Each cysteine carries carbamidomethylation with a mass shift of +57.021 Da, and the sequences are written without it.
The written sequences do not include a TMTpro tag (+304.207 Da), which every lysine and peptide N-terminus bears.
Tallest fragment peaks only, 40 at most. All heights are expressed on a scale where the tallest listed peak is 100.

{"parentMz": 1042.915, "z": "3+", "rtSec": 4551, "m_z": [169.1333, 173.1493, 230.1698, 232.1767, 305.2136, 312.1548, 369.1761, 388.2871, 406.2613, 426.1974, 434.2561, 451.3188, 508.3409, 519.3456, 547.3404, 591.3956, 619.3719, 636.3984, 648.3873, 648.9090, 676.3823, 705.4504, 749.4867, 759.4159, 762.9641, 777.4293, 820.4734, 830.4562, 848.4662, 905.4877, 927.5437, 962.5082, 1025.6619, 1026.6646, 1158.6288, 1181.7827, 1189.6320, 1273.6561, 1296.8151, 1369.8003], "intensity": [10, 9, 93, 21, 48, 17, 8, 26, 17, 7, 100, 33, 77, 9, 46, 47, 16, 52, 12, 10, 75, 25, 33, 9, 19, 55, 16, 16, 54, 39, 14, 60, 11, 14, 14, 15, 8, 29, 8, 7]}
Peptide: ELETAGGPVDLTDDLDKLQGK
Assignment confidence: very strong
Elemental formula: C118[13C]21H231N27[15N]6O46
Intensity explained: 83%
Bond coverage: 18 of 20
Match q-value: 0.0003
Precursor neutral mass: 3125.723 Da
Order not fixed by the main ion series: P8-V9, L11-T12
Matched peaks: 305.2136 (whole tag) | 312.1548 (int. PVD) | 369.1761 (int. GPVD) | 406.2613 (a1+) | 434.2561 (b1+) | 451.3188 (y1+) | 508.3409 (y2+) | 519.3456 (a2+) | 547.3404 (b2+) | 591.3956 (y5++) | 619.3719 (y3-NH3+) | 636.3984 (y3+) | 648.3873 (a3+) | 648.9090 (y6++) | 676.3823 (b3+) | 705.4504 (y7++) | 749.4867 (y4+) | 759.4159 (b4-H2O+) | 762.9641 (y8++) | 777.4293 (b4+) | 820.4734 (y9++) | 830.4562 (b5-H2O+) | 848.4662 (b5+) | 905.4877 (b6+) | 927.5437 (y11++) | 962.5082 (b7+) | 1158.6288 (b9+) | 1181.7827 (y5+) | 1189.6320 (b17++) | 1273.6561 (b10+) | 1296.8151 (y6+)

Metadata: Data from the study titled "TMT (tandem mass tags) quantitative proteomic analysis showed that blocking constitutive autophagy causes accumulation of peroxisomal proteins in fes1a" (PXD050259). Sampled organism(s): Arabidopsis thaliana. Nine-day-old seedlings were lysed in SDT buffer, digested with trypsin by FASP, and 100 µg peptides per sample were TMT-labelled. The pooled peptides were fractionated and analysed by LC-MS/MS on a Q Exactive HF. Cleavage enzyme: trypsin. Setup: Q Exactive HF, HCD.